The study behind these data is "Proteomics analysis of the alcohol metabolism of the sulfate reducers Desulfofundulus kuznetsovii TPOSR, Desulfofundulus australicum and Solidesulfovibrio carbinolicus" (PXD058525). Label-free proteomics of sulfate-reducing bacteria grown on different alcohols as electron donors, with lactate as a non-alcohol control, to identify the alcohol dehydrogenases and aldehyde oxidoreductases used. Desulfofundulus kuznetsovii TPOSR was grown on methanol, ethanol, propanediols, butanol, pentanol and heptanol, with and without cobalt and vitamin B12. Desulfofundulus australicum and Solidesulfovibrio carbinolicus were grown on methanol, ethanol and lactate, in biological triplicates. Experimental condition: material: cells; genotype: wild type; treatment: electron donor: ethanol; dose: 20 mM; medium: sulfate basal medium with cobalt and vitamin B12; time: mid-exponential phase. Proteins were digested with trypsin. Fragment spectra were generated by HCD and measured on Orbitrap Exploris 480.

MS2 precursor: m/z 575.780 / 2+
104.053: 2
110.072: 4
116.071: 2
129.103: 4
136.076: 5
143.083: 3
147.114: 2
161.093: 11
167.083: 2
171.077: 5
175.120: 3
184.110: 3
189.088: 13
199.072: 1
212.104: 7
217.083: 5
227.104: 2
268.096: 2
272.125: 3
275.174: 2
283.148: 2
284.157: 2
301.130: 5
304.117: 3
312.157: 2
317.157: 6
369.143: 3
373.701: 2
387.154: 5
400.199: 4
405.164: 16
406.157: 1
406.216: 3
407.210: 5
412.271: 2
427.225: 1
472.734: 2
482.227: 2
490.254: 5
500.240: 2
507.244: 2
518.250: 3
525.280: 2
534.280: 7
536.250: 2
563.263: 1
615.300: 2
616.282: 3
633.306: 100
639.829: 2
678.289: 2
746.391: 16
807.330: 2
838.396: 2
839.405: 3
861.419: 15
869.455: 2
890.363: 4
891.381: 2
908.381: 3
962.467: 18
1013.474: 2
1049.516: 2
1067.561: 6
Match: TSTDIPEMTR
Confidence: 99%
Other possibilities: none
Mods: none; Intensity explained: 70%; Bonds covered: 7 of 9; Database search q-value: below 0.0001; Protein match: Lactate utilization protein (C3Y92_12615, A0A4V0YQZ5); Residues: 174-183; Observed mass: 1149.545 Da
Peak identities:
104.053: 2 = immonium M
110.072: 4 = none
116.071: 2 = none
129.103: 4 = none
136.076: 5 = none
143.083: 3 = none
147.114: 2 = none
161.093: 11 = a2
167.083: 2 = none
171.077: 5 = b2-H2O
175.120: 3 = y1
184.110: 3 = none
189.088: 13 = b2
199.072: 1 = TD-H2O internal
212.104: 7 = none
217.083: 5 = TD internal
227.104: 2 = PE internal
268.096: 2 = none
272.125: 3 = b3-H2O
275.174: 2 = none
283.148: 2 = none
284.157: 2 = none
301.130: 5 = none
304.117: 3 = STD internal
312.157: 2 = none
317.157: 6 = y5 2+
369.143: 3 = none
373.701: 2 = y6 2+
387.154: 5 = b4-H2O
400.199: 4 = none
405.164: 16 = b4
406.157: 1 = none
406.216: 3 = none
407.210: 5 = y3
412.271: 2 = none
427.225: 1 = TDIP internal
472.734: 2 = y8-H2O 2+
482.227: 2 = none
490.254: 5 = a5
500.240: 2 = b5-H2O
507.244: 2 = none
518.250: 3 = b5
525.280: 2 = none
534.280: 7 = none
536.250: 2 = y4
563.263: 1 = none
615.300: 2 = b6
616.282: 3 = y5-NH3
633.306: 100 = y5
639.829: 2 = none
678.289: 2 = none
746.391: 16 = y6
807.330: 2 = none
838.396: 2 = none
839.405: 3 = none
861.419: 15 = y7
869.455: 2 = none
890.363: 4 = none
891.381: 2 = none
908.381: 3 = none
962.467: 18 = y8
1013.474: 2 = none
1049.516: 2 = none
1067.561: 6 = none